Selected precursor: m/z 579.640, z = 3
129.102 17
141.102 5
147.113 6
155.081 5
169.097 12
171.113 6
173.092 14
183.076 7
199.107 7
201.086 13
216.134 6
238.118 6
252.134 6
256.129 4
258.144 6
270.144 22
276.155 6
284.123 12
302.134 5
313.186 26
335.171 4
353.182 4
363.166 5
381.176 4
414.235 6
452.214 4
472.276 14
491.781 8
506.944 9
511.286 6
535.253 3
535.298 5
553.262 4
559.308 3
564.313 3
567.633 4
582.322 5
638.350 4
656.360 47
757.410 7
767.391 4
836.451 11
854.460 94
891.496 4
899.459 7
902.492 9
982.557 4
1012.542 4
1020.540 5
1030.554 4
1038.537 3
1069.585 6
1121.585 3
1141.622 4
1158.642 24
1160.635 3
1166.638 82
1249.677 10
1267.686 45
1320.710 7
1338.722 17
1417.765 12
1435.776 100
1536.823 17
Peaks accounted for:
* 147.113 = y1
* 276.155 = y2
* 472.276 = y4
* 559.308 = y5
* 656.360 = y6
* 757.410 = y7
* 854.460 = y8
* 982.557 = y9
* 491.781 = y9++
* 1069.585 = y10
* 535.298 = y10++
* 1166.638 = y11
* 1267.686 = y12
* 1338.722 = y13
* 1435.776 = y14
* 1536.823 = y15
* 201.086 = b2
* 302.134 = b3
* 129.102 = y1-H2O
* 258.144 = y2-H2O
* 638.350 = y6-H2O
* 836.451 = y8-H2O
* 1249.677 = y12-H2O
* 1320.710 = y13-H2O
* 1417.765 = y14-H2O
* 183.076 = b2-H2O
* 284.123 = b3-H2O
* 381.176 = b4-H2O
* 452.214 = b5-H2O
* 553.262 = b6-H2O
* 173.092 = a2
* 141.102 = PA-CO internal
* 169.097 = PA internal
* 171.113 = TP-CO internal
* 199.107 = TP internal
* 216.134 = SK internal
* 252.134 = ATP-H2O internal
* 270.144 = ATP internal
* 313.186 = PSK internal
* 414.235 = TPSK internal
* 511.286 = PSKPT internal
* 582.322 = PATPSK internal
Interpretation: EATPATPSKPTPSPVEK - 99%
Monoisotopic mass: 1735.8992 Da | Matched intensity: 85% | Backbone bonds with an ion: 14 of 16 | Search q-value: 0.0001 | Source protein: Iron-regulated surface determinant protein B (isdB, Q99UX5) | Organism: Staphylococcus aureus | Residues the ladder does not order: E1-A2, P14-V15
Probable second peptide in the scan: KQNNITAEIK, 2+, precursor 579.83. Ions: b8 899.459, y8 902.492, b9 1012.542, y9 1030.554

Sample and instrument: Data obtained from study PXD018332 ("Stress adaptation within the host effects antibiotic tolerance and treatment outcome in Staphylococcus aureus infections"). The sample was obtained from Staphylococcus aureus. Conditions of this sample: extract: insoluble protein fraction, trypsin digest. The proteins underwent trypsin digestion. Measurements were performed with Q Exactive as the instrument.